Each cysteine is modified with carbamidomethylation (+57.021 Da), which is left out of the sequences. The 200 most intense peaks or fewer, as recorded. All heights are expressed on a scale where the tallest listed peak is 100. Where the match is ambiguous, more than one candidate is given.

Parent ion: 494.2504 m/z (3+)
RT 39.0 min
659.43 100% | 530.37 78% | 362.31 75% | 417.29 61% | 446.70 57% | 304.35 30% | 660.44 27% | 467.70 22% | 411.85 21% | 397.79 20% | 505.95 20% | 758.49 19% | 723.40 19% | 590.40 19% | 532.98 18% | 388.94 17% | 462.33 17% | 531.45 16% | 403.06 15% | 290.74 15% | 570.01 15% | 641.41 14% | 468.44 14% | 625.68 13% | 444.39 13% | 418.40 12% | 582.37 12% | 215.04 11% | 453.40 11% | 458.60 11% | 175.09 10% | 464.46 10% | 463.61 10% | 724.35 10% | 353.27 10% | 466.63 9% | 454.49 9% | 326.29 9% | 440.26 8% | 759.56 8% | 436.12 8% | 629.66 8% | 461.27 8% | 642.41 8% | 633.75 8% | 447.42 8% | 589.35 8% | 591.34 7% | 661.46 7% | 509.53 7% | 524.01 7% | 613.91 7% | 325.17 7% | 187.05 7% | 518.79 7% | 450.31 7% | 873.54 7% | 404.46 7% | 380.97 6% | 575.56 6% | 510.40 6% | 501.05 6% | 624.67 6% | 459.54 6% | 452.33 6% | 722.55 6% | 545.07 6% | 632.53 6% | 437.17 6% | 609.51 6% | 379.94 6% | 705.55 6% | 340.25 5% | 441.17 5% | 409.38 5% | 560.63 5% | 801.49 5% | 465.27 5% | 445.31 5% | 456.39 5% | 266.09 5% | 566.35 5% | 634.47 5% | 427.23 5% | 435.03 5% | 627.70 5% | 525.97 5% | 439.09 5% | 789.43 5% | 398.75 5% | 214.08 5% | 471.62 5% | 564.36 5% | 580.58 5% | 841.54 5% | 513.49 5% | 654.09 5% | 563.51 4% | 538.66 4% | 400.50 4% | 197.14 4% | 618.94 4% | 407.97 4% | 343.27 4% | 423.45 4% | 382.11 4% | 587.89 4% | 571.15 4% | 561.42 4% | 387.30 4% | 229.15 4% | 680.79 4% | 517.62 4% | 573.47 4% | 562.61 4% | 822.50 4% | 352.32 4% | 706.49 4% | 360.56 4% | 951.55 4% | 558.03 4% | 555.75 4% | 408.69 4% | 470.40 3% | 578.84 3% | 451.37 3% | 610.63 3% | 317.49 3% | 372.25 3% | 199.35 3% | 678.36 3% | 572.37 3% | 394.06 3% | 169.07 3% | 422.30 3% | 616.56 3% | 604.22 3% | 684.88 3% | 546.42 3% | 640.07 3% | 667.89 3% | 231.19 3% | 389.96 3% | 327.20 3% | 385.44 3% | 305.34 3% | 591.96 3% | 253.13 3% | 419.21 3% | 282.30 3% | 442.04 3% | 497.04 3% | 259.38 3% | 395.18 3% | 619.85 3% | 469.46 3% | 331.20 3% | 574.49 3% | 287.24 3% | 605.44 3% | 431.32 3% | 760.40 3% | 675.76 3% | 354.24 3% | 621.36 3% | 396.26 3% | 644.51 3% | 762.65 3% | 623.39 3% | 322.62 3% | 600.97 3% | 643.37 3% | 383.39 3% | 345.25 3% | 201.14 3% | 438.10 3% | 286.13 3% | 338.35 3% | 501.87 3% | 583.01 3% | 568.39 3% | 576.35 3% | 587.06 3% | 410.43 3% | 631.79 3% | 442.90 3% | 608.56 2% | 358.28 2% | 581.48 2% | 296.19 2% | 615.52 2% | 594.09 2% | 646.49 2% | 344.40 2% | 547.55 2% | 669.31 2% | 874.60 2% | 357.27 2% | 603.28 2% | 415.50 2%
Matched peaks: y1+ (175.09) | y2+ (304.35) | y3+ (417.29) | y4+ (530.37) | y5+ (659.43) | y6+ (758.49) | y7+ (873.54) | y8++ (505.95) | y9++ (570.01) | y11+++ (446.70) | b2+ (215.04) | b6+ (723.40) | b6++ (362.31) | b7++ (411.85) | b9++ (532.98) | y5-H2O+ (641.41) | b5-H2O+ (590.40) | b6-H2O++ (353.27) | y3+ M+1 (418.40) | y4+ M+1 (531.45) | y5+ M+1 (660.44) | b6+ M+1 (724.35) | y6+ M+1 (759.56) | y7+ M+1 (874.60)
Peptide call: (+27.99)-DAQKHDVELLER (0.80) or something unlisted (0.20)

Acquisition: Organisms in this study: Mus musculus and Rattus norvegicus. Experimental condition: material: brain membrane fraction; treatment: affinity purification with anti-GBRG2; method: Orbitrap Elite, CID top10. The protease used was trypsin. Fragment m/z values are accurate only to about 0.5.